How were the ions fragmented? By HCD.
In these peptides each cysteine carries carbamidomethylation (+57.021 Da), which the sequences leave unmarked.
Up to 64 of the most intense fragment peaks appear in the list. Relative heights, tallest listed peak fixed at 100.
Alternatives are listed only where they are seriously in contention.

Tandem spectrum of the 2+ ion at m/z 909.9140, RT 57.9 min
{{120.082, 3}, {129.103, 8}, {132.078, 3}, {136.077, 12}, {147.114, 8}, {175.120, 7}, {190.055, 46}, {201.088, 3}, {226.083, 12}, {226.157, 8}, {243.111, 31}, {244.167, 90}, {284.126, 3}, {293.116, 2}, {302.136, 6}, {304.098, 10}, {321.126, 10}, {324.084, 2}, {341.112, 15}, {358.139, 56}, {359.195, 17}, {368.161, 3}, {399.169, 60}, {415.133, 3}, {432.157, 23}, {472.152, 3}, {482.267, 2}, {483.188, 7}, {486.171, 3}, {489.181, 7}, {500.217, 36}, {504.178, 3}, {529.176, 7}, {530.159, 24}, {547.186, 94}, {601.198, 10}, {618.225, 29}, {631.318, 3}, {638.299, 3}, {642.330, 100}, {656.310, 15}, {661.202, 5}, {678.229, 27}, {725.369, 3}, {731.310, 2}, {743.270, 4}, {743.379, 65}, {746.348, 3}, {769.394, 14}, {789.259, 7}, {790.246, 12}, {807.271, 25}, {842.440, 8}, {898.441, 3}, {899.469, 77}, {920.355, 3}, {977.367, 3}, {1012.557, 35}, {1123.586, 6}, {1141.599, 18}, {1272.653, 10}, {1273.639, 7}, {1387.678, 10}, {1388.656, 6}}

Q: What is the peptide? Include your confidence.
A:
- [+42.0106]-M[+15.9949]NQDMEIGVTPWDPK (99%)

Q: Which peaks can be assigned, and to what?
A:
147.114: y1 +K
244.167: y2 +P
359.195: y3 +D
642.330: y5 +PW
743.379: y6 +T
842.440: y7 +V
899.469: y8 +G
1012.557: y9 +I
1141.599: y10 +E
1387.678: y12 +DM
190.055: b1 +[+42.0106]-M[+15.9949]
304.098: b2 +N
432.157: b3 +Q
547.186: b4 +D
678.229: b5 +M
807.271: b6 +E
920.355: b7 +I
129.103: y1-H2O
226.157: y2-H2O
725.369: y6-H2O
1123.586: y10-H2O
368.161: b3-CH4SO
415.133: b3-NH3
483.188: b4-CH4SO
529.176: b4-H2O
530.159: b4-NH3
661.202: b5-NH3
743.270: b6-CH4SO
789.259: b6-H2O
790.246: b6-NH3
243.111: int NQ
358.139: int NQD
399.169: int PWD
489.181: int NQDM
500.217: int TPWD
504.178: int QDME

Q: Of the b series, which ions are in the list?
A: b1, b2, b3, b4, b5, b6 and b7.

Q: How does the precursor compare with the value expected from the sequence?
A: Error +9.4 ppm vs. calculated m/z 909.9055.

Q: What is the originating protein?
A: G protein-activated inward rectifier potassium channel 4 (KCNJ5, P48544), residues 9 to 23.